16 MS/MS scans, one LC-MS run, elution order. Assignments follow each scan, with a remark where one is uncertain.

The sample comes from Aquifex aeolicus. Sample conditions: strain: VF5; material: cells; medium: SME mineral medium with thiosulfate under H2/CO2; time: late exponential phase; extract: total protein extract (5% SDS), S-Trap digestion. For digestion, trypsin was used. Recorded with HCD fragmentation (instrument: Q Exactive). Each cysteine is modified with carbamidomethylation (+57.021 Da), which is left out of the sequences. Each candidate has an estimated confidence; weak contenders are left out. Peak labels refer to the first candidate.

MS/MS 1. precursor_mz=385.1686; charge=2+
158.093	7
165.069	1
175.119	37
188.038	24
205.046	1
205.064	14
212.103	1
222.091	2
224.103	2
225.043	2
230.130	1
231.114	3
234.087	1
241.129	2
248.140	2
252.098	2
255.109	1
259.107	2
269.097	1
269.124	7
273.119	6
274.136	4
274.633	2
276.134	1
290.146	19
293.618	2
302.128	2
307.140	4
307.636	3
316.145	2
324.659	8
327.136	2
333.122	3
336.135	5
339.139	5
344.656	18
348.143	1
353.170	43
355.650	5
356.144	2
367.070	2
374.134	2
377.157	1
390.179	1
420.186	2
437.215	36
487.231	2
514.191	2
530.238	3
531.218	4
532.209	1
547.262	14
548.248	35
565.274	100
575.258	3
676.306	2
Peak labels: -
Best match: no confident match
Observed mass: 768.323 Da

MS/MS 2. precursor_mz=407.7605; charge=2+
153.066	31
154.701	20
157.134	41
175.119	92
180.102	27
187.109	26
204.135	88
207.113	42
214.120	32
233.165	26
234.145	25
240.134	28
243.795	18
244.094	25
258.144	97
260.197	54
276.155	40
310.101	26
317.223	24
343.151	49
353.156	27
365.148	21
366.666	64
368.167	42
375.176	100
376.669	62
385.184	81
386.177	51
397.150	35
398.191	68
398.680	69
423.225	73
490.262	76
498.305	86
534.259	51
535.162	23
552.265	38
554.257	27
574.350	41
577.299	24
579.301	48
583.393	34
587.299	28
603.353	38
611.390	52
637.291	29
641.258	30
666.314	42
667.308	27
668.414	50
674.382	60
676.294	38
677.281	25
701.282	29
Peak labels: -
Best match: no peptide assigned
Observed mass: 813.506 Da

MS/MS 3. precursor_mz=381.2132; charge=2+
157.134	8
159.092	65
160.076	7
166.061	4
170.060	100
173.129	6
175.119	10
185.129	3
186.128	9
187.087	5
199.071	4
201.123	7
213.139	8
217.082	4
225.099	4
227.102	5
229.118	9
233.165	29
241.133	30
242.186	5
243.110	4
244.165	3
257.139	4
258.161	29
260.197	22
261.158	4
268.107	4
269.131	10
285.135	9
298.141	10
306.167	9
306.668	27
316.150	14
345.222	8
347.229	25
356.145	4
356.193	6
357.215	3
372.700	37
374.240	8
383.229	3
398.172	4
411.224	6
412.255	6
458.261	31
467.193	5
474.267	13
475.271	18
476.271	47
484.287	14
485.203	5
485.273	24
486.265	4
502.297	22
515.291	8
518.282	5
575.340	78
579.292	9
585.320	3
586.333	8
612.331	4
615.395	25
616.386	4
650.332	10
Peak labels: -
Best match: not identified
Observed mass: 760.412 Da

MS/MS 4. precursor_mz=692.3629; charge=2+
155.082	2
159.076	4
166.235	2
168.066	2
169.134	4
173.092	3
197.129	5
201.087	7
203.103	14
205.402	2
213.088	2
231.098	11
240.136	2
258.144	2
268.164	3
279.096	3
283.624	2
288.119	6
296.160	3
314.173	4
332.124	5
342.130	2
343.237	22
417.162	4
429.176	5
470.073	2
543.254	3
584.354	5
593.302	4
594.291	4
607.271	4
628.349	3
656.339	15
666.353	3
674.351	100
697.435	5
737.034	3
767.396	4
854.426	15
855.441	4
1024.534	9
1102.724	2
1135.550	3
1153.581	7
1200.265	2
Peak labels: -
Best match: no reliable match
Observed mass: 1382.711 Da
A peptide near this m/z would explain some peaks: TEEGISTYDQLK, charge 2, m/z 692.34; its peaks: b2+ 231.098, b4+ 417.162, y6+ 767.396, y7+ 854.426, y9+ 1024.534, y10+ 1153.581

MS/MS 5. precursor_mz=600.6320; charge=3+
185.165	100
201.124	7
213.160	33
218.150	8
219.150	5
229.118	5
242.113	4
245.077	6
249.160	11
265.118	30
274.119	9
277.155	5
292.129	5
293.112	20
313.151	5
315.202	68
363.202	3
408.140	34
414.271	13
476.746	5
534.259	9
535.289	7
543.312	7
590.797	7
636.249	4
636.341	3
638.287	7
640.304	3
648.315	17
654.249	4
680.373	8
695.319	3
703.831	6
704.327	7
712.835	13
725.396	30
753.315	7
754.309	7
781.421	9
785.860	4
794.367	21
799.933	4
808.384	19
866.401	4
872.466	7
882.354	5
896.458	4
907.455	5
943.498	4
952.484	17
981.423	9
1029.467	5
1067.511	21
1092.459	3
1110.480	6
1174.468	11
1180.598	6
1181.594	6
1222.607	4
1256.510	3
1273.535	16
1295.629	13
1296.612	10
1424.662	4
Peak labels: -
Best match: unknown
Observed mass: 1798.874 Da

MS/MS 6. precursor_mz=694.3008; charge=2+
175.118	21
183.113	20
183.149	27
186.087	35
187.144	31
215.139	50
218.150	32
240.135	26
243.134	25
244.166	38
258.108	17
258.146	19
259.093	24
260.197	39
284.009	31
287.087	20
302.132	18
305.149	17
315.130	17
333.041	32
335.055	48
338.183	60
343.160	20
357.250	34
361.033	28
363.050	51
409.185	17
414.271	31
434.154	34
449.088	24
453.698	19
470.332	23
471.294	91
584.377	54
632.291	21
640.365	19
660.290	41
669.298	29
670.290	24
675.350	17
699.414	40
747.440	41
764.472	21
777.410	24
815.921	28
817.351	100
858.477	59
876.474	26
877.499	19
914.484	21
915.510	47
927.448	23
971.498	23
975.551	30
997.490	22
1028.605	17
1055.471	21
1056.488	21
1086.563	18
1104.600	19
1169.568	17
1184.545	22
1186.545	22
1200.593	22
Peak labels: -
Best match: no reliable match
Observed mass: 1386.587 Da

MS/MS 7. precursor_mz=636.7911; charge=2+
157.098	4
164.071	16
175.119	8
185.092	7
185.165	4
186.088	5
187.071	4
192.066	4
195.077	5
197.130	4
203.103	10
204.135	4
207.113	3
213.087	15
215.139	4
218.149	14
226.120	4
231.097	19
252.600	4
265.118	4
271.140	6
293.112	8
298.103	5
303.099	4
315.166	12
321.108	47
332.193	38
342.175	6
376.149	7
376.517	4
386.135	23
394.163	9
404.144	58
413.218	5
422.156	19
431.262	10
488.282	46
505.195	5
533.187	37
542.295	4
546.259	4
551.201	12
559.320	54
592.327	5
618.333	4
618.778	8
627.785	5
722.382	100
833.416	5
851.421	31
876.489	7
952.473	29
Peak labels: -
Best match: no confident match
Observed mass: 1271.568 Da

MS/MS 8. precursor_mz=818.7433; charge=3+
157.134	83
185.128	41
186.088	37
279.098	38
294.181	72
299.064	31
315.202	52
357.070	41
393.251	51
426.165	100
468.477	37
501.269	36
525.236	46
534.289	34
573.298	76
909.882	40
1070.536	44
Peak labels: -
Best match: no peptide assigned
Observed mass: 2453.208 Da

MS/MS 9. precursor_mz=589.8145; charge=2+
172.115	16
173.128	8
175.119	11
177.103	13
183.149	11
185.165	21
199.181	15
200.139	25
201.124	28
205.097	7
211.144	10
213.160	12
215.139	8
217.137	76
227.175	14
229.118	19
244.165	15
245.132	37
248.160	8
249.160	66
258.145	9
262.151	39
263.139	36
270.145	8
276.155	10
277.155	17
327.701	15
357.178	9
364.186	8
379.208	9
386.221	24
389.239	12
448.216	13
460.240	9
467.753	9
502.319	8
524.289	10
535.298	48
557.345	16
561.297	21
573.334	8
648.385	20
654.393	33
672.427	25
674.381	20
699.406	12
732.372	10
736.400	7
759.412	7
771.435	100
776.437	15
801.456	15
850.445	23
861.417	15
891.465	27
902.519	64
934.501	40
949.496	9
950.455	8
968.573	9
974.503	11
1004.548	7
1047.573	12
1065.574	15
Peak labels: -
Best match: unassigned
Observed mass: 1177.614 Da

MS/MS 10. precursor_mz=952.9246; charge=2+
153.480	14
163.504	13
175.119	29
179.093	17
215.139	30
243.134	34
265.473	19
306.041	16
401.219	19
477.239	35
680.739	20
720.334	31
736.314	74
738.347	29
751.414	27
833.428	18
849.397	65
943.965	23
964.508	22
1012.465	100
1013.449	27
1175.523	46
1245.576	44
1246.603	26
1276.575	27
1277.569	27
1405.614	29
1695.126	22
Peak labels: -
Best match: no peptide assigned
Observed mass: 1903.835 Da

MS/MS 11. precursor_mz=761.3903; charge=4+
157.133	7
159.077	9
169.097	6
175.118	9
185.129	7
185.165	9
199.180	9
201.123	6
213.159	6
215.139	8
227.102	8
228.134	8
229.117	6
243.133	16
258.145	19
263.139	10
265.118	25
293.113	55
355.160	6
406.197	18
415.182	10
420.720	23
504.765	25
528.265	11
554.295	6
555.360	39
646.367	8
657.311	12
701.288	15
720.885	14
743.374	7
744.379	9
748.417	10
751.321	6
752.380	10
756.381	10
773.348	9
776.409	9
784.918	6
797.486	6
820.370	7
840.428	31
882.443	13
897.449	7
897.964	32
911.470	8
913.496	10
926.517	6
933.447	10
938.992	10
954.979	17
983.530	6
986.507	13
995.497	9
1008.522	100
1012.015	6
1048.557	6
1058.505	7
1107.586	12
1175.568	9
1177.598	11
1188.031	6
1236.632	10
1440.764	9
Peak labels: -
Best match: unidentified
Observed mass: 3041.532 Da

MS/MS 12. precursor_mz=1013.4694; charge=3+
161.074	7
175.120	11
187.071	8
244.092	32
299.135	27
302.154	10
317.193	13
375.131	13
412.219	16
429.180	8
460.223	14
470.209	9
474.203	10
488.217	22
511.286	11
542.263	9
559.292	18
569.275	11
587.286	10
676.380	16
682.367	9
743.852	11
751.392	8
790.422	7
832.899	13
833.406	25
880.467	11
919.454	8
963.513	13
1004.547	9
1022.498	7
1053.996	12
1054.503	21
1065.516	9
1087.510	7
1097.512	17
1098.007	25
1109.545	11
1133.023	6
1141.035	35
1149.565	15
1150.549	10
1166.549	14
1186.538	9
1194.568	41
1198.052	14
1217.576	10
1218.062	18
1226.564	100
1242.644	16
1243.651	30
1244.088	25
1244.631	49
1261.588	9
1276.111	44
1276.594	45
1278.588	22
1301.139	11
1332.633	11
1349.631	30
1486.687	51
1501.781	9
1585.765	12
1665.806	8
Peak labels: -
Best match: unidentified
Observed mass: 3037.386 Da

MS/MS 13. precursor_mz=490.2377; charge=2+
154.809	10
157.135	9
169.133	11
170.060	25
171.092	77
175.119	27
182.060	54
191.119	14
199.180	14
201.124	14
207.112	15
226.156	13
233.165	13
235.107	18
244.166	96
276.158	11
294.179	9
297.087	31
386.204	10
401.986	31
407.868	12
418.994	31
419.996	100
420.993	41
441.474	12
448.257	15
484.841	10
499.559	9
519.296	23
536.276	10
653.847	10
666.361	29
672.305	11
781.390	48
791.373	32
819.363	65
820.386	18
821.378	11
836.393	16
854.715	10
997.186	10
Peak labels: -
Best match: unassigned
Observed mass: 978.461 Da

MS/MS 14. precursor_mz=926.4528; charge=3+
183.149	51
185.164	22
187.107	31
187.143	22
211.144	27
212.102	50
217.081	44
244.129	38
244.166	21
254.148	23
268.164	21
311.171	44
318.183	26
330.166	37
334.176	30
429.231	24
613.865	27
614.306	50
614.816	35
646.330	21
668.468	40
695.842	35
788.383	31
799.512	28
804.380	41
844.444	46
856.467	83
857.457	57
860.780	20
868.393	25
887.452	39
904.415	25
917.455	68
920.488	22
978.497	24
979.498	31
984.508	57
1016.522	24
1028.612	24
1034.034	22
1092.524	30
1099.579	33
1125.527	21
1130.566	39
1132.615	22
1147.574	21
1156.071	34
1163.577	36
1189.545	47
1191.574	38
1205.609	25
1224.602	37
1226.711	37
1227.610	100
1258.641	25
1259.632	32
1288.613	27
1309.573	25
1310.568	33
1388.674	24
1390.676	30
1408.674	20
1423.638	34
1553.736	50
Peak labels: -
Best match: no peptide assigned
Observed mass: 2776.337 Da
A peptide near this m/z would explain some peaks: SELVEMEVHGITLDPTTQMPIVVLK, charge 3, m/z 927.16; its peaks: b2+ 217.081, b3+ 330.166, y6+ 668.468, y7+ 799.512, y9+ 1028.612, y11+ 1226.711

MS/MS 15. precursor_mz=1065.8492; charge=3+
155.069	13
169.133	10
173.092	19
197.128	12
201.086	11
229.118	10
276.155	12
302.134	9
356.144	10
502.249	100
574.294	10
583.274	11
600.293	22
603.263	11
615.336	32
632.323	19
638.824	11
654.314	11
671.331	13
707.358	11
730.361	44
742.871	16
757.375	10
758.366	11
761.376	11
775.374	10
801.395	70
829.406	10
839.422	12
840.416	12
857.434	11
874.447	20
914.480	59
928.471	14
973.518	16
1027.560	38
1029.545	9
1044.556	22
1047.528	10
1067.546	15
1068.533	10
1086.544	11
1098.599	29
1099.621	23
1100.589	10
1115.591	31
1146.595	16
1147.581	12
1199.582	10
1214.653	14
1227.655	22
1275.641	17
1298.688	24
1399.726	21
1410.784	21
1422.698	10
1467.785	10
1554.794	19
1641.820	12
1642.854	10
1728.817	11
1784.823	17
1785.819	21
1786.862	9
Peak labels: -
Best match: unassigned
Observed mass: 3194.526 Da

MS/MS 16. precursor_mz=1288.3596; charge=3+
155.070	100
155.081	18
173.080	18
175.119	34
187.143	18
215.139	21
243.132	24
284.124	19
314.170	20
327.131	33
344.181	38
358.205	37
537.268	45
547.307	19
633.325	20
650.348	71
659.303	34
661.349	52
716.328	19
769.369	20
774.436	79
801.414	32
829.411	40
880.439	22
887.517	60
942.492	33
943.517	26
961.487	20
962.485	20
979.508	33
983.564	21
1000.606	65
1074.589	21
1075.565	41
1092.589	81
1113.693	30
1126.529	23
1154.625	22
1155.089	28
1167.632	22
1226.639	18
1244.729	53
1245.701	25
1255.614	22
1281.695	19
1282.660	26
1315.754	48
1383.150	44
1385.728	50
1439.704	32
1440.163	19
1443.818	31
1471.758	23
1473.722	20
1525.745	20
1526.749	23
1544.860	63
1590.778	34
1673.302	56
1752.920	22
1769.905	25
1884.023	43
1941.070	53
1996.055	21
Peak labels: -
Best match: unidentified
Observed mass: 3862.057 Da
A peptide near this m/z would explain some peaks: TLEVPDNPIIPFIEGDGIGPEITQAMLLIINTAVEK, charge 3, m/z 1287.70; its peaks: b2+ 215.139, b3+ 344.181, y5+ 547.307, y6+ 661.349, b7+ 769.369, y7+ 774.436, y8+ 887.517, b9+ 979.508, y9+ 1000.606, b10+ 1092.589, y10+ 1113.693, y11+ 1244.729, y13+ 1443.818, y18+ 1941.070